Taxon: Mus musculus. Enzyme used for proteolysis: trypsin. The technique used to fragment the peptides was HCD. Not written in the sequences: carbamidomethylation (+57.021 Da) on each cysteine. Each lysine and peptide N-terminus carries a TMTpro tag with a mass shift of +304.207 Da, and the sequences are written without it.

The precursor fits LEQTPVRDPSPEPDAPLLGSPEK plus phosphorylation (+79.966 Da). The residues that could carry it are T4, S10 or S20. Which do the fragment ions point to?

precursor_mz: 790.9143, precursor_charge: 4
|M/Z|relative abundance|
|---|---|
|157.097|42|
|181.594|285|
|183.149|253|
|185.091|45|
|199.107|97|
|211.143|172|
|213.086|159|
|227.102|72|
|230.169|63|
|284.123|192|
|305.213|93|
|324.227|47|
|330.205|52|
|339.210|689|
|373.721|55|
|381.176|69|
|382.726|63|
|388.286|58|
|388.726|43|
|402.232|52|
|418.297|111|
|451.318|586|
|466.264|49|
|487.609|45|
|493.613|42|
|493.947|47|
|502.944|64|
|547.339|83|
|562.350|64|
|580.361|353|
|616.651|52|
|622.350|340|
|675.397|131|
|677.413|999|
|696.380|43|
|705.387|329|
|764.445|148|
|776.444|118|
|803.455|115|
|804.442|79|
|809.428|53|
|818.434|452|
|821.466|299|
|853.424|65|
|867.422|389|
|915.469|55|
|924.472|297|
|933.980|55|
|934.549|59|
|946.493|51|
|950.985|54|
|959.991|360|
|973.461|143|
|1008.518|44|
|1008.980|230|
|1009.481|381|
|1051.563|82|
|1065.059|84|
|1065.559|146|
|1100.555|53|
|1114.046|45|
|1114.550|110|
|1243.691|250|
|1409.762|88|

b(8)++ at 622.350, b(4)+ at 776.444 and b(8)+ at 1243.691: consistent with S10, not with T4. With the modification on S10 there is a fit to y(4)+ at 764.445, y(5)+ at 821.466 and b(15)++ at 1008.980; with it on S20 there is not. Site: S10. Peptide: LEQTPVRDPS[+79.9663]PEPDAPLLGSPEK.

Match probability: 0.99
Interpreted peaks: 451.318 (y(1)+) | 580.361 (y(2)+) | 677.413 (y(3)+) | 339.210 (y(3)++) | 764.445 (y(4)+) | 382.726 (y(4)++) | 821.466 (y(5)+) | 934.549 (y(6)+) | 418.297 (b(1)+) | 547.339 (b(2)+) | 675.397 (b(3)+) | 776.444 (b(4)+) | 1243.691 (b(8)+) | 622.350 (b(8)++) | 867.422 (b(12)++) | 973.461 (b(14)++) | 1008.980 (b(15)++) | 1114.046 (b(17)++) | 562.350 (y(2)-H2O+) | 330.205 (y(3)-H2O++) | 373.721 (y(4)-H2O++) | 803.455 (y(5)-H2O+) | 804.442 (y(5)-NH3+) | 402.232 (y(5)-H2O++) | 1409.762 (b(10)-H3PO4+) | 705.387 (b(10)-H3PO4++) | 818.434 (b(12)-H3PO4++) | 924.472 (b(14)-H3PO4++) | 959.991 (b(15)-H3PO4++) | 1008.518 (b(16)-H3PO4++) | 1065.059 (b(17)-H3PO4++) | 157.097 (internal SP-CO) | 183.149 (internal PL-CO) | 185.091 (internal SP) | 199.107 (internal TP) | 211.143 (internal PL) | 213.086 (internal DP) | 227.102 (internal PE) | 284.123 (internal PDA) | 324.227 (internal PLL) | 381.176 (internal PDAP) | 305.213 (tag ion) | 1009.481 (b(15)++ iso1) | 1065.559 (b(17)-H3PO4++ iso1) | 1114.550 (b(17)++ iso1)